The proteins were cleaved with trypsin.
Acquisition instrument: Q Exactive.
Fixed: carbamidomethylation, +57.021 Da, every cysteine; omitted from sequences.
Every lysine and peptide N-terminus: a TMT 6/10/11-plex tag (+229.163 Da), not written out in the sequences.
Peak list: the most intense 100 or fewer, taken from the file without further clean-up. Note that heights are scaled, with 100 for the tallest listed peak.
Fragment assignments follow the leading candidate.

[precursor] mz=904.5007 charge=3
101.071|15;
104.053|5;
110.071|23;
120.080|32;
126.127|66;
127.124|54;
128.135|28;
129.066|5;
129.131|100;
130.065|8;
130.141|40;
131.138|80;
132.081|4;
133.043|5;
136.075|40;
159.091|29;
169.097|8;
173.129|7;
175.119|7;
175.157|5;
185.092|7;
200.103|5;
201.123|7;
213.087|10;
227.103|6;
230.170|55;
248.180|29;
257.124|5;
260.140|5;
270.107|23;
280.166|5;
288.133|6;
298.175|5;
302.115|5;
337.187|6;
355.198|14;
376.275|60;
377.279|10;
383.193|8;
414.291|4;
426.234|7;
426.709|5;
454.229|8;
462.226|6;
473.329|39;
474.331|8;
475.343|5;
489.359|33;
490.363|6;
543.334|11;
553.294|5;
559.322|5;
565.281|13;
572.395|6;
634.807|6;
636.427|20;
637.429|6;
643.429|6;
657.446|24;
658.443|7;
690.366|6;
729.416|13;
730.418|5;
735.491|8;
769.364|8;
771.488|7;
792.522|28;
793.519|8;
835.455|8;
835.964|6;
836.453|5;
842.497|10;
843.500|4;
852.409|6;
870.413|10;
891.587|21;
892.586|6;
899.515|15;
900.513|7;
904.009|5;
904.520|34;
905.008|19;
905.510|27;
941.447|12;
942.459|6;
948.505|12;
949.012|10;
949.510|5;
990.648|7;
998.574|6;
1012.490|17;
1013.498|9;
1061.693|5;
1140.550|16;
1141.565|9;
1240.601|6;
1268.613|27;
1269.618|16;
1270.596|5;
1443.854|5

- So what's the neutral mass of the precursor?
  2710.480 Da [(m/z − 1.00728) × 3].

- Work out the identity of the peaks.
  376.275 y1 +K | 489.359 y2 +L | 636.427 y3 +F | 735.491 y4 +V | 792.522 y5 +G | 891.587 y6 +V | 990.648 y7 +V | 1061.693 y8 +A | 1443.854 y12 | 565.281 b3 +YGD | 769.364 b5 +FG | 870.413 b6 +T | 941.447 b7 +A | 1012.490 b8 +A | 1140.550 b9 +Q | 1268.613 b10 +Q | 852.409 b6-H2O | 270.107 internal PDG | 383.193 internal PDGL | 454.229 internal PDGLA | 553.294 internal PDGLAV | 101.071 Q immonium | 120.080 F immonium | 136.075 Y immonium | 230.170 tag ion | 126.127 tag reporter | 127.124 tag reporter | 128.135 tag reporter | 129.131 tag reporter | 130.141 tag reporter | 131.138 tag reporter | 377.279 y1 isotope | 490.363 y2 isotope | 637.429 y3 isotope | 793.519 y5 isotope | 892.586 y6 isotope | 942.459 b7 isotope | 1013.498 b8 isotope | 1269.618 b10 isotope

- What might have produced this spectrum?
  - YGDFGTAAQQPDGLAVVGVFLK: 0.99